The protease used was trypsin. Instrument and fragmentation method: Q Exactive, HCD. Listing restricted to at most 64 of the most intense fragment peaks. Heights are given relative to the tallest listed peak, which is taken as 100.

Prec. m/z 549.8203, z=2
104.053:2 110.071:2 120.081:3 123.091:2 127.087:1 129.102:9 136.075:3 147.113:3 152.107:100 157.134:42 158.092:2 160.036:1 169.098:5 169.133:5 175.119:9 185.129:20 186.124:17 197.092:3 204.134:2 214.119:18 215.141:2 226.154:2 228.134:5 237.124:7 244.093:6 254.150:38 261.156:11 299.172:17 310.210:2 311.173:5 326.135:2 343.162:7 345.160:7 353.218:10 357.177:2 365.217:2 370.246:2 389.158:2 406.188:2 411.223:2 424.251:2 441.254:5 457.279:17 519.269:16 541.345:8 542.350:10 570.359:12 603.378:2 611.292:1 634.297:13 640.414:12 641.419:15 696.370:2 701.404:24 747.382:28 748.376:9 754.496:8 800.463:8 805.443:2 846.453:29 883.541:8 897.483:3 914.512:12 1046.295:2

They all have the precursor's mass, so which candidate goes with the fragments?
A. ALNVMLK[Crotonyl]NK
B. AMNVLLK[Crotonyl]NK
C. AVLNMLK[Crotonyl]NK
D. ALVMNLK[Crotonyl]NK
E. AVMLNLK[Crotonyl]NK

Option A, ALNVMLK[Crotonyl]NK. Matches (b and y ions) = 9 for A, 4 for B, 5 for C, 6 for D and 4 for E.

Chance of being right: 99%
Peaks accounted for:
ion	m/z
y1 +K	147.113
y2 +N	261.156
y3 +K[Crotonyl]	457.279
y4 +L	570.359
y5 +M	701.404
y6 +V	800.463
y7 +N	914.512
b2 +AL	185.129
b3 +N	299.172
y1-H2O	129.102
y7-NH3	897.483
a2	157.134
internal NVM	345.160
internal MLK[Crotonyl]	441.254
imm M	104.053